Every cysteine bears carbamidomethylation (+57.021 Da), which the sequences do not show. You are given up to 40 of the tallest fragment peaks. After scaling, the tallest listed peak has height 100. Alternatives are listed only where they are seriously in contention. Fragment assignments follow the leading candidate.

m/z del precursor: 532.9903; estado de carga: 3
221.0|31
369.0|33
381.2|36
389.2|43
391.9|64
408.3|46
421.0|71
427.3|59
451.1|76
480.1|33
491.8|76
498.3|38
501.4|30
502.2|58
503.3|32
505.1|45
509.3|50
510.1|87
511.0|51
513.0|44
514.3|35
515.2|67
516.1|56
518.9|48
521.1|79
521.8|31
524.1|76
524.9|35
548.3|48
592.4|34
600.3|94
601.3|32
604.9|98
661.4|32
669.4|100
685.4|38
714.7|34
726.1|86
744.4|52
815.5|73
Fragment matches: 604.9 = b11++; 726.1 = b13++; 491.8 = b9++; 815.5 = y7+; 391.9 = b7++; 427.3 = b8++; 502.2 = y4+; 744.4 = y6+; 548.3 = b10++; 408.3 = y7++; 389.2 = y3+; 661.4 = b12++
Potential peptides: {"KEQVALIAELLLEK": "99%"}
Modifications: none
Elemental formula: C73H129N17O22
Explained intensity: 34%
Backbone bonds with an ion: 7 of 13
Stretches of unproven order: K1-I7

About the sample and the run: Protein digestion was performed with trypsin. Ions fragmented via CID. Expect fragment mass errors of up to 0.5 m/z.